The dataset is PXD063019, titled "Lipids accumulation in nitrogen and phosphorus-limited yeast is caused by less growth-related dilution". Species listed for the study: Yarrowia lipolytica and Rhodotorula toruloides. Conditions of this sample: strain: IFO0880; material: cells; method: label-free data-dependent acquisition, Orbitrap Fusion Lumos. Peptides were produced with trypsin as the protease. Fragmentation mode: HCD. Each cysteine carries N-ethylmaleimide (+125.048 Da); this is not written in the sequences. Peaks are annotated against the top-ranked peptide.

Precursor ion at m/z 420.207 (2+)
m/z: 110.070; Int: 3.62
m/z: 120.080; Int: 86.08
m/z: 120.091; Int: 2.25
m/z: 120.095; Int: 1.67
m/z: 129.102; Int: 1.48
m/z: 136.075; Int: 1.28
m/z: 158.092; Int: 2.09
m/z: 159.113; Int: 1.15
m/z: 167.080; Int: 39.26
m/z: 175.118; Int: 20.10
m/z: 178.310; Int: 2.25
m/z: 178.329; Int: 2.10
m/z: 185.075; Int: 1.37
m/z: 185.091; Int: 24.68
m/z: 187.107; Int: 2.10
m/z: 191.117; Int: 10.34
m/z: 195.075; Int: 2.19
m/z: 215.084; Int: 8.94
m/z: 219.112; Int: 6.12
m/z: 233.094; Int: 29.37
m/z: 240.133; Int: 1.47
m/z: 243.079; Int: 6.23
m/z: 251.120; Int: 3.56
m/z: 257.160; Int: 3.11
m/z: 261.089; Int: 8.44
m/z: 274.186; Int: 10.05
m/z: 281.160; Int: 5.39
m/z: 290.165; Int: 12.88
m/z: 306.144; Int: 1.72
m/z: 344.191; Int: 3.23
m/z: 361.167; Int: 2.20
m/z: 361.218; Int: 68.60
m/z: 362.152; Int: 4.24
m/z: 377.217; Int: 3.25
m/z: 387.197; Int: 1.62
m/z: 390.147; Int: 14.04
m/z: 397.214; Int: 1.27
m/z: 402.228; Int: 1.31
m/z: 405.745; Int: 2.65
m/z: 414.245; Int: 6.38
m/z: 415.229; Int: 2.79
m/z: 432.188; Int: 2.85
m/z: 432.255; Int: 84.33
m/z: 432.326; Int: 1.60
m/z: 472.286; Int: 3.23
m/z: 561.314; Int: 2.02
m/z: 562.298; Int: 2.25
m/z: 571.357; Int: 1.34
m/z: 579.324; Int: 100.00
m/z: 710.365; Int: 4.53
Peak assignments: y(1) 175.118 | y(2) 274.186 | y(3) 361.218 | y(4) 432.255 | y(5) 579.324 | y(5)^2+ 290.165 | y(6) 710.365 | b(2) 261.089 | y(1)-NH3 158.092 | y(2)-NH3 257.160 | y(3)-NH3 344.191 | y(4)-H2O 414.245 | y(4)-NH3 415.229 | y(5)-H2O 561.314 | y(5)-NH3 562.298 | y(5)-H2O^2+ 281.160 | b(2)-H2O 243.079 | b(3)-H2O 390.147 | a(2) 233.094 | internal SV-CO 159.113 | internal SV 187.107 | internal FA-CO 191.117 | internal FA 219.112 | internal FAS 306.144 | immonium F 120.080
Proposed sequence: EMFASVR
How sure: confident
Modified residues: none; Theoretical neutral mass: 838.4007 Da; Intensity explained: 80%; Bond coverage: 6 of 6; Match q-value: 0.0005; Precursor neutral mass: 838.399 Da; Order not fixed by the main ion series: none